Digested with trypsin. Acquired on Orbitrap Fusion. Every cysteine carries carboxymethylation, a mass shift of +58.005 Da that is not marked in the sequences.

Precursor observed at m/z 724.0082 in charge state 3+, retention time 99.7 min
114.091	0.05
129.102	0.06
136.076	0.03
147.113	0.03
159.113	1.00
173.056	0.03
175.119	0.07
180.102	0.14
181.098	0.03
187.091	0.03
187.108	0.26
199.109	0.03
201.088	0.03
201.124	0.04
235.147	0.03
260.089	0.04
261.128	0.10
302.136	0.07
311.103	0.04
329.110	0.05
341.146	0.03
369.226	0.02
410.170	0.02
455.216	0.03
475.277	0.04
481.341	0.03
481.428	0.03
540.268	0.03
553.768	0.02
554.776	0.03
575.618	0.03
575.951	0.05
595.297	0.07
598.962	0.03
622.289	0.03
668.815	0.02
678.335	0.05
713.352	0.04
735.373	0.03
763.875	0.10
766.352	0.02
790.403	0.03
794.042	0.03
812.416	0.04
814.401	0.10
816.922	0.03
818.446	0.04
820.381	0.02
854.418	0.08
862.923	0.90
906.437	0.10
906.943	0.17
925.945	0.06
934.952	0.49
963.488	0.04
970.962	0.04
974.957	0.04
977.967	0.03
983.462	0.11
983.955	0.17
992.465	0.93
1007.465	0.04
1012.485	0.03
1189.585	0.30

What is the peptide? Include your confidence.
SVDGSPTTAFTVLECEGSRR
How sure: 99%

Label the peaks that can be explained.
159.113 = a2 | 173.056 = internal DG | 175.119 = y1 | 181.098 = internal PT-H2O | 187.108 = b2 | 199.109 = internal PT | 201.124 = internal TV | 260.089 = internal DGS | 302.136 = b3 | 341.146 = b4-H2O | 475.277 = y4 | 553.768 = y9++ | 595.297 = y10-H2O++ | 668.815 = y11-H2O++ | 713.352 = y12++ | 763.875 = y13++ | 814.401 = y14++ | 854.418 = y15-NH3++ | 862.923 = y15++ | 906.437 = y16++ | 906.943 = y16++ iso1 | 925.945 = y17-H2O++ | 934.952 = y17++ | 983.462 = y18-H2O++ | 983.955 = y18-NH3++ | 992.465 = y18++ | 1007.465 = y8 | 1189.585 = y10-H2O

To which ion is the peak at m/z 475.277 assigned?
You are looking at y4 at m/z 475.277, which corresponds to the last 4 residues (GSRR), charge 1+.

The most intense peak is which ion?
mz=159.113; ion=a2; description=the first 2 residues (SV), charge 1+, minus CO